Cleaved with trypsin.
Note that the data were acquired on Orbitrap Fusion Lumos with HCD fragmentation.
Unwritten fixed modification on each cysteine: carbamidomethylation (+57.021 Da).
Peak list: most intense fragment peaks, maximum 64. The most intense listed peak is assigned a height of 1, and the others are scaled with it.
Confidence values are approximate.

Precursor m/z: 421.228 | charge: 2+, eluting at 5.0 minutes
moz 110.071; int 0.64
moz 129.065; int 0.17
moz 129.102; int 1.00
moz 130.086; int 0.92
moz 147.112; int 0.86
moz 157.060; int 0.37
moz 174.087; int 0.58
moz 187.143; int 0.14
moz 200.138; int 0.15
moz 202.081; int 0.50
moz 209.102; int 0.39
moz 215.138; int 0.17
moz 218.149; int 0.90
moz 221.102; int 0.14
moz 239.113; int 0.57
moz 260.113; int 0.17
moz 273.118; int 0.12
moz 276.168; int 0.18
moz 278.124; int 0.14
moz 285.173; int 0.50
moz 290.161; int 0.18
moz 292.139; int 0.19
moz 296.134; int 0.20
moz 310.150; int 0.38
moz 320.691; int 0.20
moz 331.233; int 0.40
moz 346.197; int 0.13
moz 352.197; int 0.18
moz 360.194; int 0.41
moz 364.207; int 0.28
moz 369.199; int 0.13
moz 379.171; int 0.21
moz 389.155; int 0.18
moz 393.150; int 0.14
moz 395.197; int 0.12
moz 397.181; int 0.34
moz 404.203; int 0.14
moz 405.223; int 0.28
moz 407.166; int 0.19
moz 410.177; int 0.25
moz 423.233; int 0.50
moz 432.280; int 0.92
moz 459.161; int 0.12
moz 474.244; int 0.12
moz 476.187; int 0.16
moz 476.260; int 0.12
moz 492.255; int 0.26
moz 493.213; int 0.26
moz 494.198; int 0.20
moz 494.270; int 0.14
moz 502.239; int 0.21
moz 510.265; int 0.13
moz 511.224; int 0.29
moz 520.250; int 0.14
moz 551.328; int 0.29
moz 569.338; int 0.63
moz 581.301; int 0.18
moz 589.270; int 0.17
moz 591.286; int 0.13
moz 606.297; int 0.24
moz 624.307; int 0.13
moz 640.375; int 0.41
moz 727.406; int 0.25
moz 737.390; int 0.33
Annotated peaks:
147.112 → y1 +K
218.149 → y2 +A
331.233 → y3 +L
432.280 → y4 +T
569.338 → y5 +H
285.173 → y5²⁺
640.375 → y6 +A
320.691 → y6²⁺
727.406 → y7 +S
364.207 → y7²⁺
202.081 → b2 +NS
273.118 → b3 +A
410.177 → b4 +H
511.224 → b5 +T
624.307 → b6 +L
129.102 → y1-H2O
130.086 → y1-NH3
200.138 → y2-H2O
551.328 → y5-H2O
276.168 → y5-H2O²⁺
393.150 → b4-NH3
493.213 → b5-H2O
494.198 → b5-NH3
606.297 → b6-H2O
174.087 → a2
187.143 → int. TL-CO
209.102 → int. AH
215.138 → int. TL
221.102 → int. HT-H2O
239.113 → int. HT
278.124 → int. SAH-H2O
292.139 → int. AHT-H2O
296.134 → int. SAH
310.150 → int. AHT
352.197 → int. HTL
397.181 → int. SAHT
423.233 → int. AHTL
110.071 → imm. H
Proposed peptide: NSAHTLAK (confidence 0.99)
Cleavages seen: 7 of 7
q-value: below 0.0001
Order not shown by the fragments: none